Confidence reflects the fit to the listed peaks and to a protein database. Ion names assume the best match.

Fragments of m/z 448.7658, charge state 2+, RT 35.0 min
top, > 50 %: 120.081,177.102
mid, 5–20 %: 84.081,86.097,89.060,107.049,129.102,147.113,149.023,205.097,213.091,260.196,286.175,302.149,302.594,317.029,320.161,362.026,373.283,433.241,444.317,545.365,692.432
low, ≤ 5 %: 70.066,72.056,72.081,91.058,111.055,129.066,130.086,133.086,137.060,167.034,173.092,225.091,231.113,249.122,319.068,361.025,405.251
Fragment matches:
147.11  y1
260.20  y2
373.28  y3
444.32  y4
545.37  y5
692.43  y6
205.10  b2
129.10  y1-18
130.09  y1-17
177.10  a2
173.09  internal TA
231.11  internal FT-18
249.12  internal FT
286.18  internal TAL
302.15  internal FTA-18
320.16  internal FTA
433.24  internal FTAL
84.08  immonium K-17
86.10  immonium L/I
120.08  immonium F
Leading candidate: GFFTALLK - 99%
Monoisotopic mass: 895.5167 Da | Precursor mass error: +0.3 ppm | Residues the ladder does not order: G1-F2

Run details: Organism of origin: Plasmodium falciparum 3D7. The peptides come from proteins digested with trypsin. Precursors were fragmented using HCD; instrument: Q Exactive HF.